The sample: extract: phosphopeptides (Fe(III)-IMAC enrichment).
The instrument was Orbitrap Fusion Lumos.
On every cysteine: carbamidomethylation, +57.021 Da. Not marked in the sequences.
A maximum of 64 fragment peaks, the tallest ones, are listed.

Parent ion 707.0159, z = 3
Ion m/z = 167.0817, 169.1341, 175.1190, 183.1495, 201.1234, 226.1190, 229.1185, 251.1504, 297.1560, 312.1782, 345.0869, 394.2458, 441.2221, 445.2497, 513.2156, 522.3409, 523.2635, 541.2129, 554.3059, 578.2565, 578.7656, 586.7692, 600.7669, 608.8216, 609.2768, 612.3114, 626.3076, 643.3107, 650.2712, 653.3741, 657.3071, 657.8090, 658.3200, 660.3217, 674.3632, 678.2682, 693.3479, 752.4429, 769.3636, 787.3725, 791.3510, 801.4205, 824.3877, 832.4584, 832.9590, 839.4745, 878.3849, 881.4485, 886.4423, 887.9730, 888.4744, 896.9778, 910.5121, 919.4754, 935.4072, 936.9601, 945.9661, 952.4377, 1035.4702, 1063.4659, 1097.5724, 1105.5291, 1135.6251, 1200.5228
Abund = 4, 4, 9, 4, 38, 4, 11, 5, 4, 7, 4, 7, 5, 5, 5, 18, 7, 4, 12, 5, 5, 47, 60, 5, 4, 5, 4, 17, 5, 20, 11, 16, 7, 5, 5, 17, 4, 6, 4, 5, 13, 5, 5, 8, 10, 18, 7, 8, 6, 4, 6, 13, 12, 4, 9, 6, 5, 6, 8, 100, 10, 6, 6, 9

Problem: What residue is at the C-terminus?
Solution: Residue: arginine (R).

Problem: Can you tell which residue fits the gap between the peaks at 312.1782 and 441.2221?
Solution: Taking the difference yields 129.0439, in agreement with glutamate (E), residue mass 129.0426.

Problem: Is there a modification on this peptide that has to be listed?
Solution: Yes, phosphorylation on S8.

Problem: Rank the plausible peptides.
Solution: DLEGFRVS(ph)PQASVVLEHR
Match probability: 0.99
Alternative assignments: nothing close

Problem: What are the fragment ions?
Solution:
m/z 1063.4659: b9-H2O
m/z 201.1234: a2
m/z 653.3741: y5
m/z 839.4745: y7
m/z 896.9778: y16-H3PO4 2+
m/z 554.3059: y4
m/z 910.5121: y8
m/z 229.1185: b2
m/z 832.9590: y15-H3PO4 2+ isotope
m/z 175.1190: y1
m/z 832.4584: y15-H3PO4 2+
m/z 881.4485: y15 2+
m/z 312.1782: y2
m/z 886.4423: b8-H3PO4
m/z 752.4429: y6
m/z 936.9601: y16-H2O 2+
m/z 1135.6251: y10
m/z 441.2221: y3
m/z 674.3632: p-H3PO4 3+
m/z 945.9661: y16 2+
m/z 226.1190: int(PQ)
m/z 297.1560: int(PQA)